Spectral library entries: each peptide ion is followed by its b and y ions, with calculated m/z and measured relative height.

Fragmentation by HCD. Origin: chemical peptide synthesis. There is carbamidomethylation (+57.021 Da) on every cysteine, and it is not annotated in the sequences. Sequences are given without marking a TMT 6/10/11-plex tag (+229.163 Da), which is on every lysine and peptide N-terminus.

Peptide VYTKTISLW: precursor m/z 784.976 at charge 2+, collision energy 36
205.0972	10	y1
318.1812	3	y2
329.2386	33	b1
475.8074	14	b4++
492.3019	16	b2
526.3312	42	b5++
582.8733	53	b6++
593.3496	10	b3
626.3893	100	b7++
682.9313	29	b8++
950.6075	4	b4
976.6029	8	y6
1051.6552	8	b5
1077.6505	16	y7
1164.7393	4	b6
1240.7139	29	y8
1251.7712	3	b7

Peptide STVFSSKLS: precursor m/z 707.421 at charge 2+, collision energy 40
317.2022	52	b1
418.2499	100	b2
517.3184	89	b3
549.3239	3	y8++
576.3918	27	y3
598.3580	58	b7++
654.9000	21	b8++
663.4238	44	y4
664.3867	74	b4
750.4559	56	y5
751.4188	57	b5
838.4508	40	b6
897.5243	65	y6
996.5927	24	y7
1097.6404	14	y8

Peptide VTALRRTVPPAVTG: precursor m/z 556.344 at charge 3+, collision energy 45
177.0870	100	y2
276.1554	2	y3
329.2386	32	b1
385.7579	7	b5++
430.2863	25	b2
444.2453	2	y5
463.8085	14	b6++
501.3234	24	b3
514.3323	14	b7++
563.8665	11	b8++
583.8538	3	y11++
612.3929	11	b9++
614.4075	9	b4
619.3724	5	y12++
660.9193	66	b10++
696.4379	29	b11++
770.5086	7	b5

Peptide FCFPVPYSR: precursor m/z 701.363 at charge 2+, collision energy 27
175.1190	65	y1
262.1510	8	y2
377.2386	78	b1
522.2671	44	y4
537.2693	37	b2
684.3377	69	b3
718.3882	67	y6
865.4567	28	y7
880.4589	100	b5
1025.4873	31	y8
1140.5750	8	b7
1227.6069	15	b8

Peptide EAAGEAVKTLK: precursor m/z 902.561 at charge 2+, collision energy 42
359.2128	88	b1
376.2757	100	y1
430.2499	58	b2
489.3598	25	y2
501.2870	33	b3
523.8705	2	y5++
558.3085	21	b4
559.3891	5	y6++
590.4075	30	y3
607.8609	9	b8++
652.4211	6	y8++
658.3847	5	b9++
687.3511	53	b5
687.9397	2	y9++
714.9268	3	b10++
723.4583	6	y10++
758.3882	49	b6
857.4566	28	b7
947.6653	18	y4
1046.7338	6	y5
1117.7709	8	y6
1214.7145	12	b8
1246.8135	3	y7
1303.8350	4	y8
1315.7622	4	b9
1374.8721	3	y9
1428.8462	3	b10

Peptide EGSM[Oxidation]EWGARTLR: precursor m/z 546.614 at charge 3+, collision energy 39
175.1190	51	y1
273.1795	2	y4++
288.2030	6	y2
308.6981	3	y5++
337.2088	5	y6++
359.2128	11	b1
389.2507	12	y3
416.2343	7	b2
430.2485	100	y7++
494.7698	7	y8++
503.2663	23	b3
568.2875	1	y9++
625.2953	1	b9++
640.3142	2	y11++
650.3017	6	b4
675.8191	1	b10++
732.3611	3	b11++
779.3443	10	b5
859.4897	1	y7

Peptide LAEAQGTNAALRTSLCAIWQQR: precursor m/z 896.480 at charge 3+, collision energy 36
175.1190	66	y1
303.1775	12	y2
343.2543	100	b1
414.2914	37	b2
431.2361	12	y3
543.3340	47	b3
614.3711	36	b4
617.3154	28	y4
709.8697	5	y11++
713.4042	17	b12++
730.3995	14	y5
742.4297	32	b5
763.9280	4	b13++
799.4511	16	b6
801.4366	18	y6
801.9303	5	y13++
807.4441	8	b14++
837.4489	11	y14++
863.9861	11	b15++
894.4703	7	y15++
900.4988	18	b7
944.0014	30	b16++
944.9941	22	y16++
961.4672	29	y7
973.5049	14	y17++
979.5200	61	b17++
1014.5417	18	b8
1036.0620	51	b18++
1037.5342	32	y18++
1073.0527	46	y19++
1074.5513	36	y8
1085.5789	20	b9
1129.1017	17	b19++
1137.5740	33	y20++
1156.6160	21	b10
1161.5834	26	y9
1173.0925	67	y21++
1193.1310	9	b20++
1257.1603	29	b21++
1262.6310	42	y10
1269.7001	8	b11